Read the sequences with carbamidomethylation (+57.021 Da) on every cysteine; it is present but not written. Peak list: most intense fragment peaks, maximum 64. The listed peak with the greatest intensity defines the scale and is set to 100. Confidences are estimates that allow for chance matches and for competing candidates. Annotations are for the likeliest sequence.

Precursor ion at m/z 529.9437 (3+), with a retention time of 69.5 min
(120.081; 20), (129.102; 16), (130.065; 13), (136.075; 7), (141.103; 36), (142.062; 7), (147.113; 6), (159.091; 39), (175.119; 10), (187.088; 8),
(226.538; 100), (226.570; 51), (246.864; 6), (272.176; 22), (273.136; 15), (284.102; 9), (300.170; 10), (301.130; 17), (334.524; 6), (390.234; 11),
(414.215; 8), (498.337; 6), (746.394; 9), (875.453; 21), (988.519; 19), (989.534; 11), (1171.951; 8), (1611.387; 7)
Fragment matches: y1 at 147.113; y3 at 390.234; y6 at 746.394; y7 at 875.453; y8 at 988.519; b2 at 300.170; b3 at 414.215; y1-H2O at 129.102; a2 at 272.176; imm. W at 159.091
Candidate: LWNWLEEQVKDK [very strong]
Molecular formula: C74H110N18O21 | Precursor mass error: -0.0 ppm | Matched intensity: 32% | Backbone bonds with an ion: 7 of 11 | Residues the ladder does not order: L1-W2, E7-V9, K10-D11

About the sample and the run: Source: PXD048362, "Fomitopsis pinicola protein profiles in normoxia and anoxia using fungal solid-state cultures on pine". The sample analysed here came from Fomitopsis pinicola. The peptides result from digestion with trypsin. Spectrometer: Orbitrap Exploris 480.